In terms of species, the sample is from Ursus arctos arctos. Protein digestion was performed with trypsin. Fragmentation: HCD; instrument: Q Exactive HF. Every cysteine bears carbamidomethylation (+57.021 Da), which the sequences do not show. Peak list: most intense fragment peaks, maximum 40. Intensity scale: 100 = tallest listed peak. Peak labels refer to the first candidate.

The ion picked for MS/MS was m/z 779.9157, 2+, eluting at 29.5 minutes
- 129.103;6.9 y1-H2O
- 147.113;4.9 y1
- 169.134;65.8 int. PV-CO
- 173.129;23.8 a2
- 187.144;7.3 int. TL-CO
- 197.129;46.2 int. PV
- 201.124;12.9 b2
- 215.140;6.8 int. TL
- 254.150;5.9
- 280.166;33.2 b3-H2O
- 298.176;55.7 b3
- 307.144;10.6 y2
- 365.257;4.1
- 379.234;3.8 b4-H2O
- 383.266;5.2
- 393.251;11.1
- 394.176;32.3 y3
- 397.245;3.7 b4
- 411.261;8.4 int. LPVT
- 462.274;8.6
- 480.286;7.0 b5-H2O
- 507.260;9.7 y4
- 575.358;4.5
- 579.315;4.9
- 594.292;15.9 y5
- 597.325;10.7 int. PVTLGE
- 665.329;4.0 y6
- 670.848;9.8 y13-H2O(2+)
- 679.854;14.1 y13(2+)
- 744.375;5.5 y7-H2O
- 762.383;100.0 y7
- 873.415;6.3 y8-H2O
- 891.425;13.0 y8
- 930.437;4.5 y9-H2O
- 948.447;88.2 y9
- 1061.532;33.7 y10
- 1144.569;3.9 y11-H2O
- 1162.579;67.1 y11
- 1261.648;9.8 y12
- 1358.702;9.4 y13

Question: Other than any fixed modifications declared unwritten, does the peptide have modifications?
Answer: No reportable modification.

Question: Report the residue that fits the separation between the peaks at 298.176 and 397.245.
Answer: The gap is 99.069, which matches valine (V), residue mass 99.068.

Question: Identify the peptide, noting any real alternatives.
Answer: SLPVTLGEPASISCK, probability 0.99